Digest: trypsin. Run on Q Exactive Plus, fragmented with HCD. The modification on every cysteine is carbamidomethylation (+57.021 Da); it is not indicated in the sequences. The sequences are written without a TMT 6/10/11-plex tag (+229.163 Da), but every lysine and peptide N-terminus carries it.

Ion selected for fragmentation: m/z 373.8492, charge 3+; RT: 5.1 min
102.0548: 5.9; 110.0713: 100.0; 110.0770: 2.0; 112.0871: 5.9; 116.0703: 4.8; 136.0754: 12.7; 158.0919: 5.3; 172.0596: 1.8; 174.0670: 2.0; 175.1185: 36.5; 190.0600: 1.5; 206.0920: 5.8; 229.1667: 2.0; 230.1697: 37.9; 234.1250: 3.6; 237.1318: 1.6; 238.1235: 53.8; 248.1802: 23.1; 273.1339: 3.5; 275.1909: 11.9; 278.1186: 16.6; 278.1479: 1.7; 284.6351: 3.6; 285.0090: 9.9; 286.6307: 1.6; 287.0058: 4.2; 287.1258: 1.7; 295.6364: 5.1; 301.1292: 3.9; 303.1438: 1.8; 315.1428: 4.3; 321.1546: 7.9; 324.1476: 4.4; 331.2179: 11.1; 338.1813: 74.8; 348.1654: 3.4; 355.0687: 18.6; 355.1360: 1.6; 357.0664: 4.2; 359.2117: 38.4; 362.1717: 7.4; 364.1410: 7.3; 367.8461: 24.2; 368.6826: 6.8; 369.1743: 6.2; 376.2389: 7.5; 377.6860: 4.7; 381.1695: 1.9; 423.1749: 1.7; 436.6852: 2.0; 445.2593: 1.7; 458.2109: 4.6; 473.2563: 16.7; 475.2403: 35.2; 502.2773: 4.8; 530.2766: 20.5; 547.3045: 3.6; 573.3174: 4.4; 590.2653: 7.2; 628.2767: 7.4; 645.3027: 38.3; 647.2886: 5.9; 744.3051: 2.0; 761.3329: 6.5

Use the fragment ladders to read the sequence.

The 3+ precursor ion, m/z 373.8492, has neutral mass 1118.526 Da.

Starting from water plus a proton (19.018), the y series reads from the C-terminus:
y1 175.1185: +156.1007 = R
y2 338.1813: +163.0628 = Y
y3 475.2403: +137.0590 = H
y4 590.2653: +115.0250 = D
y5 647.2886: +57.0233 = G
y6 761.3329: +114.0443 = N
Remaining mass between the last y ion and MH+: 358.20 = E with the terminal +229.16

b ladder as read from the N-terminus, with a proton (1.007) as the base:
b1 359.2117: +358.2044 = E with the terminal +229.16
b2 473.2563: +114.0446 = N
b3 530.2766: +57.0203 = G
b4 645.3027: +115.0261 = D
From the last b ion to the whole peptide (MH+ - H2O): 456.22 = an unresolved gap

This spectrum was matched to ENGDHYR, which has a computed mass of 1118.531 Da.

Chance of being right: 99%
Fragment matches: 110.0713 -> Imm-H; 338.1813 -> y2+; 238.1235 -> y3++; 359.2117 -> b1+; 645.3027 -> b4+; 230.1697 -> intact tag; 175.1185 -> y1+; 475.2403 -> y3+; 367.8461 -> precursor-H2O+++; 530.2766 -> b3+; 473.2563 -> b2+; 136.0754 -> Imm-Y; 331.2179 -> a1+; 321.1546 -> y2-NH3+; 628.2767 -> b4-NH3+; 590.2653 -> y4+; 761.3329 -> y6+; 102.0548 -> Imm-E; 112.0871 -> Imm-R-NH3; 647.2886 -> y5+; 158.0919 -> y1-NH3+; 295.6364 -> y4++; 502.2773 -> a3+; 458.2109 -> y3-NH3+; 324.1476 -> y5++; 315.1428 -> y5-H2O++; 301.1292 -> internal HY; 273.1339 -> internal HY-CO; 744.3051 -> y6-NH3+; 381.1695 -> y6++; 445.2593 -> a2+; 287.1258 -> y4-NH3++; 286.6307 -> y4-H2O++